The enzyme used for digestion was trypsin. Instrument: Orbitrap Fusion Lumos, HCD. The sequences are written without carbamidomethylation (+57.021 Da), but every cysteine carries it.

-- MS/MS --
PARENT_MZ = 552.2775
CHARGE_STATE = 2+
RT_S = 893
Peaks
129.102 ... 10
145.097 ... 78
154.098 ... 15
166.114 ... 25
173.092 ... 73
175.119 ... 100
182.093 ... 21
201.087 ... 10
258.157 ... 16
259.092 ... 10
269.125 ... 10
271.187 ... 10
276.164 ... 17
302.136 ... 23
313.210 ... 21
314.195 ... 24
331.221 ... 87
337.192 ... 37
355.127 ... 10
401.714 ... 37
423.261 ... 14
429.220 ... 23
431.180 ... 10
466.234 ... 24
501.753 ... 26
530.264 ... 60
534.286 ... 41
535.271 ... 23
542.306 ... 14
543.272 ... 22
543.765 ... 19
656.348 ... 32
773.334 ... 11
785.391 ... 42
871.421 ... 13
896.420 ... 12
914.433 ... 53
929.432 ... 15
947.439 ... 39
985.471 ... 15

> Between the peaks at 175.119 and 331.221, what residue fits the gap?
With a residue mass of 156.101, arginine (R) matches the gap of 156.102.

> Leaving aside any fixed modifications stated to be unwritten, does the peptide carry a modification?
No modifications to list.

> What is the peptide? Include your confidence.
TAEENLDRR
ID confidence: 99%

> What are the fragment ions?
mz,ion
175.119,y1
331.221,y2
145.097,a2
173.092,b2
914.433,y7-NH3
785.391,y6-NH3
401.714,y6²⁺
337.192,y5²⁺
656.348,y5-NH3
501.753,y8²⁺
314.195,y2-NH3
466.234,y7²⁺
429.220,y3-NH3
302.136,b3
543.272,p-H2O²⁺
313.210,y2-H2O
543.765,p-NH3²⁺
985.471,y8-NH3
929.432,b8
542.306,y4-NH3
773.334,b7
201.087,internal AE
259.092,internal EE
431.180,b4

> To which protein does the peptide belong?
Glycerol-3-phosphate dehydrogenase, mitochondrial (Gpd2, Q64521), residues 707 to 715.

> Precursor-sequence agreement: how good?
Compared with the calculated m/z (552.2756), the error amounts to +3.4 ppm.

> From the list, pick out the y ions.
y1, y2, y5, y6, y7 and y8.

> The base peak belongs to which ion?
Identity of m/z 175.119: y1 - the last residue (R), charge 1+.